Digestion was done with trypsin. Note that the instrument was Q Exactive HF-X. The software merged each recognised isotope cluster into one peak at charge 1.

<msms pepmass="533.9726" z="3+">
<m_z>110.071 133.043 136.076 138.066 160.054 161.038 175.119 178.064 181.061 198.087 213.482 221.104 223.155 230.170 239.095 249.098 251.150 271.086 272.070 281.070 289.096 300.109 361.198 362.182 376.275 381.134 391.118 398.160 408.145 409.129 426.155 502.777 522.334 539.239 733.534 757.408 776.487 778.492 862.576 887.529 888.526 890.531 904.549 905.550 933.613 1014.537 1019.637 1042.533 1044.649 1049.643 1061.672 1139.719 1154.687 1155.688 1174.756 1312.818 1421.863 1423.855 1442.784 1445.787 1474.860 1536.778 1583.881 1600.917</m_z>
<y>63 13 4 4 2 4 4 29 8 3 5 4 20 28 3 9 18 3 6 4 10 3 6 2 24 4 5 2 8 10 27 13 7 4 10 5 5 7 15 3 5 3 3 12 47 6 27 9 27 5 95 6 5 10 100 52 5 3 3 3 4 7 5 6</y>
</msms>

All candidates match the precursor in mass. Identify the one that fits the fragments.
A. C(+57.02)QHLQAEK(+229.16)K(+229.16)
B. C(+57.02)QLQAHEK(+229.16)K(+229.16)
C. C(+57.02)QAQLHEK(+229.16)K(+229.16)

The answer is A. Count the b and y ions that match: 9 for A, 4 for B and 4 for C.

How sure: 99%
Peak identities:
110.071 H immonium
133.043 a1
223.155 HL-CO internal
230.170 tag ion
251.150 HL internal
271.086 b2-H2O
272.070 b2-NH3
289.096 b2
376.275 y1
398.160 a3
408.145 b3-H2O
409.129 b3-NH3
426.155 b3
522.334 y5-H2O++
539.239 b4
733.534 y2
862.576 y3
933.613 y4
1044.649 y5-NH3
1061.672 y5
1174.756 y6
1421.863 y8-H2O